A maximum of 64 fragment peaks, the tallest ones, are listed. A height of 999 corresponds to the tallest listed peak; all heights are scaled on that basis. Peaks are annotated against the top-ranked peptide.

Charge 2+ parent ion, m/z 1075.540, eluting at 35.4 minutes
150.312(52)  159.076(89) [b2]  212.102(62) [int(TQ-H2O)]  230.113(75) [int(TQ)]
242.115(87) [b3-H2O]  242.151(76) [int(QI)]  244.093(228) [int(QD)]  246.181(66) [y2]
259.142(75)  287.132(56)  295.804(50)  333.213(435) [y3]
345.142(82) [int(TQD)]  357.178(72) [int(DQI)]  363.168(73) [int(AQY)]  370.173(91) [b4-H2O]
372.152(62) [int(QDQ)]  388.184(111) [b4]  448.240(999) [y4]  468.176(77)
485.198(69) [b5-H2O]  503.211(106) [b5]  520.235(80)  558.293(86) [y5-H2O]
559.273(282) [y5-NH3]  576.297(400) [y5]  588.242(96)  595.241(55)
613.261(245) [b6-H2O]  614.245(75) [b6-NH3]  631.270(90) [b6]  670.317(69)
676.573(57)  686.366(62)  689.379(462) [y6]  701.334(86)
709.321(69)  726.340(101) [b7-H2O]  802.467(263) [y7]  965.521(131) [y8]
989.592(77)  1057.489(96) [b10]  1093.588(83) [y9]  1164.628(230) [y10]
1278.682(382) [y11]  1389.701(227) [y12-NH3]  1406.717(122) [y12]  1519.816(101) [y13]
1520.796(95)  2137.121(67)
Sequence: TGTQDQIQNAQYLLQN(deam)SVK
ID confidence: 99%
Mods: deamidation on N16
Molecular formula: C91H148N26O34
Calculated mass: 2149.0651 Da
Matched intensity: 85%
Bonds covered: 15 of 18
Protein: Heterogeneous nuclear ribonucleoprotein K (HNRNPK, P61978)
Residues: 438-456
Species: Homo sapiens
Precursor neutral mass: 2149.065 Da
Stretches of unproven order: T1-G2, T3-Q4, V18-K19

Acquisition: Sample organism: Homo sapiens. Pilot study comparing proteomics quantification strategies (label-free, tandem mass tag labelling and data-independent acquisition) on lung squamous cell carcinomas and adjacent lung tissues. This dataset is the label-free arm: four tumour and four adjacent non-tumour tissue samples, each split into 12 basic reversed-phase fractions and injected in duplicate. Sample details: material: lung tissue; clinical group: lung squamous cell carcinoma tumor; method: label-free LC-MS/MS, Q Exactive, basic reversed-phase fractionation; fraction: bRPLC fraction 03. Fragmentation mode: HCD.